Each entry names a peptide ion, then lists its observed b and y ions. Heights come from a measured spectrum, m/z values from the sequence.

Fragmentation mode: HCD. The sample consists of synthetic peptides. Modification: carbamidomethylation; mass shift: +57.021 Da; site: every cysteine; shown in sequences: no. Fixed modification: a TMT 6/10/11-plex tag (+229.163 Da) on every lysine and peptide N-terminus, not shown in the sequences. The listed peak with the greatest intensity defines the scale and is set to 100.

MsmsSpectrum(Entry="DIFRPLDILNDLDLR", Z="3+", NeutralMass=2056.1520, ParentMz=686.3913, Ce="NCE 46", mz_values=[175.119, 288.203, 345.197, 381.229, 403.230, 429.755, 458.281, 486.297, 516.314, 543.811, 600.353, 605.350, 631.341, 656.895, 713.916, 761.451, 771.430, 858.468, 971.552, 1086.579, 1199.699, 1296.716], intensity_values=[42.0, 100.0, 29.0, 5.0, 2.0, 2.0, 22.0, 1.0, 8.0, 36.0, 7.0, 10.0, 1.0, 2.0, 5.0, 1.0, 8.0, 5.0, 5.0, 6.0, 2.0, 3.0], label=["y1", "y2", "b1", "b4^2", "y3", "b5^2", "b2", "b6^2", "y4", "b7^2", "b8^2", "b3", "y5", "b9^2", "b10^2", "b4", "b11^2", "y7", "y8", "y9", "b8", "y11"])

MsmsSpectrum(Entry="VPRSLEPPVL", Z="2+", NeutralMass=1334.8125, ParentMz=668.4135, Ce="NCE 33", mz_values=[132.102, 231.170, 328.223, 329.239, 391.758, 425.276, 455.771, 456.279, 504.298, 504.806, 553.332, 582.393, 602.866, 669.424, 782.509, 910.536, 911.551, 1007.588, 1008.604, 1204.725], intensity_values=[2.0, 2.0, 12.0, 45.0, 5.0, 100.0, 2.0, 87.0, 2.0, 54.0, 50.0, 2.0, 91.0, 15.0, 3.0, 2.0, 52.0, 38.0, 19.0, 1.0], label=["y1", "y2", "y3", "b1", "b5^2", "y4", "y8^2", "b6^2", "y9^2", "b7^2", "b8^2", "b3", "b9^2", "b4", "b5", "y8", "b6", "y9", "b7", "b9"])

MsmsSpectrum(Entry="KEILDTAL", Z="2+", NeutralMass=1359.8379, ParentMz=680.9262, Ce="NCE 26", mz_values=[132.102, 203.139, 304.187, 471.823, 529.337, 579.860, 587.428, 615.379, 716.471, 829.555, 942.639, 1057.666], intensity_values=[1.0, 3.0, 1.0, 15.0, 100.0, 43.0, 2.0, 58.0, 1.0, 2.0, 2.0, 2.0], label=["y1", "y2", "y3", "b4^2", "b5^2", "b6^2", "b1", "b7^2", "b2", "b3", "b4", "b5"])

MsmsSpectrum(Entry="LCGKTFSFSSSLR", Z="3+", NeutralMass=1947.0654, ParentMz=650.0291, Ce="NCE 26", mz_values=[175.119, 343.254, 459.286, 503.285, 509.810, 549.299, 583.344, 626.860, 696.367, 700.394, 723.401, 743.910, 783.400, 787.426, 803.416, 830.942, 887.484, 930.468, 1031.516], intensity_values=[92.0, 44.0, 28.0, 9.0, 31.0, 9.0, 51.0, 34.0, 11.0, 26.0, 22.0, 26.0, 18.0, 37.0, 100.0, 93.0, 94.0, 9.0, 17.0], label=["y1", "b1", "b4^2", "b2", "b5^2", "y5", "b6^2", "b7^2", "y6", "b8^2", "y11^2", "b9^2", "y7", "b10^2", "y12^2", "b11^2", "b12^2", "y8", "y9"])

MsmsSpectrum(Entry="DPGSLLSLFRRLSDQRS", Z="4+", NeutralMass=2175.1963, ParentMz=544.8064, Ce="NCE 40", mz_values=[106.050, 345.197, 390.210, 426.574, 442.250, 455.585, 491.291, 499.271, 586.303, 596.339, 611.343, 639.357, 682.873, 699.387, 705.353, 739.415, 812.472, 867.984, 899.504, 916.510], intensity_values=[2.5, 61.2, 100.0, 2.5, 3.8, 6.2, 6.2, 28.8, 86.2, 72.5, 53.8, 7.5, 8.8, 41.3, 3.8, 6.2, 3.8, 3.8, 5.0, 3.8], label=["y1", "b1", "y3", "y10^3", "b2", "y11^3", "b11^3", "b3", "b4", "b14^3", "y16^3", "y10^2", "y11^2", "b5", "y6", "y12^2", "b6", "y15^2", "b7", "y16^2"])